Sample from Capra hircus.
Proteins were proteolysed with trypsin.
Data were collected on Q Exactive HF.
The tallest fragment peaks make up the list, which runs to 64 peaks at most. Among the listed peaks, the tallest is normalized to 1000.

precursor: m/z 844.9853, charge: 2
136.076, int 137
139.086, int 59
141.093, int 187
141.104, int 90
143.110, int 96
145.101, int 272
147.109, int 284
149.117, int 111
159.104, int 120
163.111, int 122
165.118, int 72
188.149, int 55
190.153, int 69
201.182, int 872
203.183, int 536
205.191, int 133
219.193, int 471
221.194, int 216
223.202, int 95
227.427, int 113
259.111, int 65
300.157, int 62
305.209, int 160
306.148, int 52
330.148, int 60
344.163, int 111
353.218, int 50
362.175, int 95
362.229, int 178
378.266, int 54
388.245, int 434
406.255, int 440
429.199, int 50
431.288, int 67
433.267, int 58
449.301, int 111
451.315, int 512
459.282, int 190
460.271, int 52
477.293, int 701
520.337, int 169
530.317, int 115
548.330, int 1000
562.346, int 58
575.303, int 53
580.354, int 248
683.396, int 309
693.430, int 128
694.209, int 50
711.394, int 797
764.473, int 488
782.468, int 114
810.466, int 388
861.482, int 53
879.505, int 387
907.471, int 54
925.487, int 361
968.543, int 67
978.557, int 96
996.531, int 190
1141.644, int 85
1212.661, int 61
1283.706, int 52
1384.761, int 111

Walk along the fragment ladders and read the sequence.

With a charge of 2+, the precursor at m/z 844.9853 amounts to 1687.956 Da as a neutral molecule.

y-ion ladder, read starting at the C-terminus, from H2O plus a proton (19.018):
y1 451.315: +432.297 = K(+304.21)
y2 580.354: +129.039 = E
y3 693.430: +113.076 = L/I
y4 764.473: +71.043 = A
y5 879.505: +115.032 = maybe D
y6 978.557: +99.052 = V
y8 1212.661: +234.104 = possibly A + Y, or F + S, or H + P
y9 1283.706: +71.045 = A
Going from the last y ion to the whole peptide (MH+): 405.26 = T with the terminal +304.21

b series, reading in from the N-terminus, initial value a proton (1.007):
b1 406.255: +405.248 = T with the terminal +304.21
b2 477.293: +71.038 = A
b3 548.330: +71.037 = A
b4 711.394: +163.064 = Y
b5 810.466: +99.072 = V
b6 925.487: +115.021 = maybe D
b7 996.531: +71.044 = A
Interval from the last b ion to the full peptide (MH+ less H2O): 674.42 = a gap that this step does not resolve

Result: [iTRAQ8plex]-TAAYV[115.021]ALEK[iTRAQ8plex], incomplete where a mass is shown. Any L could be I.

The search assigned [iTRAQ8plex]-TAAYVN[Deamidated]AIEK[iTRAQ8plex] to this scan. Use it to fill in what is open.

115.021 = N[Deamidated] (calculated 115.027)
The peptide's calculated mass is 1687.961 Da.

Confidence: 0.99
Fragment assignments: 136.076 is immonium Y; 305.209 is whole tag; 378.266 is a1; 406.255 is b1; 449.301 is a2; 451.315 is y1; 459.282 is b2-H2O; 477.293 is b2; 520.337 is a3; 530.317 is b3-H2O; 548.330 is b3; 562.346 is y2-H2O; 580.354 is y2; 683.396 is a4; 693.430 is y3; 711.394 is b4; 764.473 is y4; 782.468 is a5; 810.466 is b5; 861.482 is y5-H2O; 879.505 is y5; 907.471 is b6-H2O; 925.487 is b6; 978.557 is y6; 996.531 is b7; 1141.644 is y7; 1212.661 is y8; 1283.706 is y9